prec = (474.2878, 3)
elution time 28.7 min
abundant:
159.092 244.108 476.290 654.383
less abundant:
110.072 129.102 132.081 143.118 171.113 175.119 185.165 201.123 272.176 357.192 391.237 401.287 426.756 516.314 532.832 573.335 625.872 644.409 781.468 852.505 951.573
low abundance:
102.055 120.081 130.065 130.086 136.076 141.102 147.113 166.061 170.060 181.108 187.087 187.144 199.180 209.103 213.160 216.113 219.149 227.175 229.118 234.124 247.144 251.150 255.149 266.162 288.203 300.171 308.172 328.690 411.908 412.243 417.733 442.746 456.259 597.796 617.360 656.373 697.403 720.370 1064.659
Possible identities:
- LGWIVAHKDIIR [0.99]
Mods: none | Mass error: +4.6 ppm | Matched intensity: 78% | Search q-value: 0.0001 | Source protein: Aminotransferase, class I (COPRO5265_0556, B5Y814) | Location: 252-263 | Taxon: Coprothermobacter proteolyticus
Matched peaks:
- 110.07: H immonium
- 143.12: a(2)
- 159.09: W immonium
- 171.11: b(2)
- 175.12: y(1)
- 181.11: internal-AH-CO
- 185.17: internal-IV-CO
- 199.18: internal-II-CO
- 201.12: internal-DI-CO
- 209.10: internal-AH
- 213.16: internal-IV
- 216.11: internal-GW-CO
- 227.18: internal-II
- 229.12: internal-DI
- 244.11: internal-GW
- 266.16: internal-HK
- 272.18: internal-WI-CO
- 288.20: y(2)
- 300.17: internal-WI
- 308.17: internal-VAH
- 357.19: b(3)
- 391.24: y(6)++
- 401.29: y(3)
- 426.76: y(7)++
- 456.26: internal-GWIV
- 476.29: y(8)++
- 516.31: y(4)
- 532.83: y(9)++
- 617.36: y(10)-NH3++
- 625.87: y(10)++
- 644.41: y(5)
- 654.38: y(11)++
- 781.47: y(6)
- 852.51: y(7)
- 951.57: y(8)
- 1064.66: y(9)

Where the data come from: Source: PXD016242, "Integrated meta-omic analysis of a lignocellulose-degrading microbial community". Sample details: organism: SEM1b microbial consortium (Ruminiclostridium thermocellum, Coprothermobacter proteolyticus, Methanothermobacter thermautotrophicus and others); material: cells from culture; medium: spruce cellulose medium; time: 23 h. Enzyme used for proteolysis: trypsin. Which instrument and fragmentation? Q Exactive and HCD.